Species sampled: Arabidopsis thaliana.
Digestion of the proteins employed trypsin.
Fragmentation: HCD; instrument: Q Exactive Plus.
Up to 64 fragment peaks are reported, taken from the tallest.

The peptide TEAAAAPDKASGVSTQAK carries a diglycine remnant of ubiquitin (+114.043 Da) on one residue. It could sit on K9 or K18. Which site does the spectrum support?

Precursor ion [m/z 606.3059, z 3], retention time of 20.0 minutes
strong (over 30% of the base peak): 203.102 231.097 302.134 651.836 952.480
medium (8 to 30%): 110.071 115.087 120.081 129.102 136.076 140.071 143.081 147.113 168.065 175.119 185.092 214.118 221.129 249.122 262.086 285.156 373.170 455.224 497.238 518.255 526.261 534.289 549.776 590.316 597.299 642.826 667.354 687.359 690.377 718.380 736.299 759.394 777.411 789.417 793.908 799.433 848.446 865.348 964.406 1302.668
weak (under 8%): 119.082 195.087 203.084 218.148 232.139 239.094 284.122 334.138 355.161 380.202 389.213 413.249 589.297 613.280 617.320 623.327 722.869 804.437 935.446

Judged by y7 at 690.377, y8 at 777.411 and y9 at 848.446, the fit is to K9 and not to K18. With the modification at K9, the peptide reads TEAAAAPDK(+114.04)ASGVSTQAK.

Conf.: secure
Peak annotations: 651.836: y12++, 231.097: b2, 203.102: a2, 302.134: b3, 777.411: y8, 214.118: int AAA, 129.102: y1-H2O, 687.359: y13++, 848.446: y9, 690.377: y7, 793.908: y16++, 1302.668: y12, 759.394: y8-H2O, 526.261: int APDK(+114.04), 642.826: y12-H2O++, 534.289: y5, 373.170: b4, 147.113: y1, 143.081: int AA, 497.238: b6-H2O, 285.156: int AAAA, 115.087: int AA-CO, 455.224: int PDK(+114.04), 218.148: y2, 389.213: y8++, 722.869: y14++, 355.161: b4-H2O, 380.202: y8-H2O++, 284.122: b3-H2O